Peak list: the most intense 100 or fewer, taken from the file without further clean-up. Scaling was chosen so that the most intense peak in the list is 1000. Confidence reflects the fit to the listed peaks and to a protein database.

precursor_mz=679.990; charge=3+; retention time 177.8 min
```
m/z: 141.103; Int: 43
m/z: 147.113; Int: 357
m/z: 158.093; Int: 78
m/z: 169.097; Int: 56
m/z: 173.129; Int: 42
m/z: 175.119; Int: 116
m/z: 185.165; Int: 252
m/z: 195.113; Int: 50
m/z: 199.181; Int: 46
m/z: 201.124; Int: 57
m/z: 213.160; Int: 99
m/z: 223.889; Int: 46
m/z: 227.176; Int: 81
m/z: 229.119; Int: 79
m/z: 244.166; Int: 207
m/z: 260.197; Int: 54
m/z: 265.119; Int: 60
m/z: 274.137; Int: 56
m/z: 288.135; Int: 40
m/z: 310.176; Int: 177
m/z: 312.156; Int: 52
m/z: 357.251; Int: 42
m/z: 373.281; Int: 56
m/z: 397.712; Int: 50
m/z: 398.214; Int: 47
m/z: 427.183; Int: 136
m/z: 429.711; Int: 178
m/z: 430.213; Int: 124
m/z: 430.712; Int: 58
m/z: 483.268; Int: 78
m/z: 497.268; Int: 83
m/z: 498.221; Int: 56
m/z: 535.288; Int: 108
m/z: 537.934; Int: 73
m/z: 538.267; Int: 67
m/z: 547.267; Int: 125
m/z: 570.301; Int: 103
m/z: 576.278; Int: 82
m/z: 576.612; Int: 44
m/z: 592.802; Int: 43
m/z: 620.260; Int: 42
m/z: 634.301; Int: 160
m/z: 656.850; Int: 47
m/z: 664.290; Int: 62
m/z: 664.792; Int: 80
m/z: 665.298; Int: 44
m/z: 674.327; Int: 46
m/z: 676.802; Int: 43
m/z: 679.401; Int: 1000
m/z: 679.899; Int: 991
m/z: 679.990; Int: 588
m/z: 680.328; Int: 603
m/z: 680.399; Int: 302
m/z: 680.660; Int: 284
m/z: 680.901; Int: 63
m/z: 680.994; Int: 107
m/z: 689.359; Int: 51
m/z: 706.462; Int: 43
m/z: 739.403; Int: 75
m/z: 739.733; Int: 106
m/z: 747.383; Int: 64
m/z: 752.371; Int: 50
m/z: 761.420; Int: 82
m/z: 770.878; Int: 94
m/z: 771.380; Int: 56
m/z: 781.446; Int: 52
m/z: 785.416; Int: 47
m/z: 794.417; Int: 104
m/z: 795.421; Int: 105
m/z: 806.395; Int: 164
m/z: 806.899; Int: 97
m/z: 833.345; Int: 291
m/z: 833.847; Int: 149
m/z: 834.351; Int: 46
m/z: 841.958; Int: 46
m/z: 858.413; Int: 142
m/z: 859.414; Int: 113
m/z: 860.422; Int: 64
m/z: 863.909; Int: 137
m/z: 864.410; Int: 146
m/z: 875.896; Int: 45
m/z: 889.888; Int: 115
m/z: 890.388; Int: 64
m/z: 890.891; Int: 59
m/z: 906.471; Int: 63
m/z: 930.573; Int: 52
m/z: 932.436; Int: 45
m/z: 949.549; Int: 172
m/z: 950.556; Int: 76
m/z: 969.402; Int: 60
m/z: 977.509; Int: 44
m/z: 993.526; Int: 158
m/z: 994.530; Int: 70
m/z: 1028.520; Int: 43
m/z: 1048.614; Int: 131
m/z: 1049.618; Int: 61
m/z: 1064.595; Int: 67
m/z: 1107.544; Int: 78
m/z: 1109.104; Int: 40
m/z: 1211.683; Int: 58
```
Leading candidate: (pyro)-QSIDAC(nem)KDYFRDDLIK (99%)
Modifications: cyclisation to pyroglutamate on the N-terminus and N-ethylmaleimide on C6; Elemental formula: C90H136N22O30S; Calculated monoisotopic mass: 2036.9513 Da; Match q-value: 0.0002; Residues whose order the peaks leave open: Q1-I3, Y9-D13
What each peak is:
y1 147.113
y2 260.197
y3 373.281
y8^2 535.288
y9^2 592.802
y10^2 656.850
y11^2 770.878
y12^2 806.395
y13^2 863.909
y13^3 576.278
b3 312.156
b4 427.183
b5 498.221
b8 969.402
b13^2 833.345
b14^2 889.888
parent^3 679.990
y13^3 iso1 576.612
parent^3 iso1 680.328
parent^3 iso2 680.660
parent^3 iso3 680.994
y11^2 iso1 771.380
y12^2 iso1 806.899
b13^2 iso1 833.847
b13^2 iso2 834.351
y13^2 iso1 864.410
b14^2 iso1 890.388
b14^2 iso2 890.891

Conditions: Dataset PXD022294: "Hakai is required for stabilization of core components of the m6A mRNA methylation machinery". Sample from Drosophila melanogaster. The sample: strain: S2R+; material: cells; genotype: control knockdown (lacZ dsRNA). Proteolysis: trypsin. Data were collected with HCD fragmentation on Q Exactive Plus.